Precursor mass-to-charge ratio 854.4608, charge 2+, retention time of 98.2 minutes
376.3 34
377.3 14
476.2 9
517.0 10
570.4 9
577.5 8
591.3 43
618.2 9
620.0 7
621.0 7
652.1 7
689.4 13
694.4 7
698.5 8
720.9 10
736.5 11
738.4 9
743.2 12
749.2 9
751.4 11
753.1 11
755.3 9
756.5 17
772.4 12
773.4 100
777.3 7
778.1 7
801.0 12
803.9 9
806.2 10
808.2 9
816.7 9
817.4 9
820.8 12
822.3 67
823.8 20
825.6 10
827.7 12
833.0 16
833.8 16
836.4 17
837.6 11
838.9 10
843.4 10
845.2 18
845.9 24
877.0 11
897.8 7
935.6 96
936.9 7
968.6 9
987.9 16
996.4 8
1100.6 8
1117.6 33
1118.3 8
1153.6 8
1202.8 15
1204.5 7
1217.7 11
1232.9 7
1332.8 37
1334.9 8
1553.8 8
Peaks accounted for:
y1+ +K[TMT6plex]	376.3
y5+	773.4
y8+ +C[Carbamidomethyl]AI	1117.6
b2+ +[TMT6plex]-FV	476.2
b3+ +D	591.3
b4+ +C[Carbamidomethyl]	751.4
b5+ +A	822.3
b6+ +I	935.6
b9+ +PAN	1217.7
b10+ +N[Deamidated]	1332.8
y5-NH3+	756.5
y8-NH3+	1100.6
Assignment: [TMT6plex]-FVDC[Carbamidomethyl]AIPANN[Deamidated]K[TMT6plex]
Confidence in the match: 0.98
Mods: a TMT 6/10/11-plex tag on the N-terminus, carbamidomethylation on C4, deamidation on N10 and a TMT 6/10/11-plex tag on K11; Molecular formula: C70[13C]8H124N16[15N]2O22S; Share of listed intensity explained: 46%; Bond coverage: 7 of 10; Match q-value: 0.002; Source protein: Small ribosomal subunit protein uS2 (PAPYR_6278, A0ABQ8UFG5); Residues: 467-477; Order not shown by the fragments: F1-V2, P7-N9

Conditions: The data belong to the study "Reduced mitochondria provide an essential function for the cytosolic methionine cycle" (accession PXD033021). In terms of species, the sample is from Paratrimastix pyriformis. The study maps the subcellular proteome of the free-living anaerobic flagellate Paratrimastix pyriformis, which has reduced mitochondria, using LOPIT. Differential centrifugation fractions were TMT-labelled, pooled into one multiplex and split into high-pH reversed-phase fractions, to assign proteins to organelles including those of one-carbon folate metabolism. Recorded for this sample: material: cells; tmt channels: differential centrifugation subcellular fractions (LOPIT). Protease: trypsin. Instrument: Orbitrap Fusion; fragmentation: CID. Fragment m/z values are accurate only to about 0.5.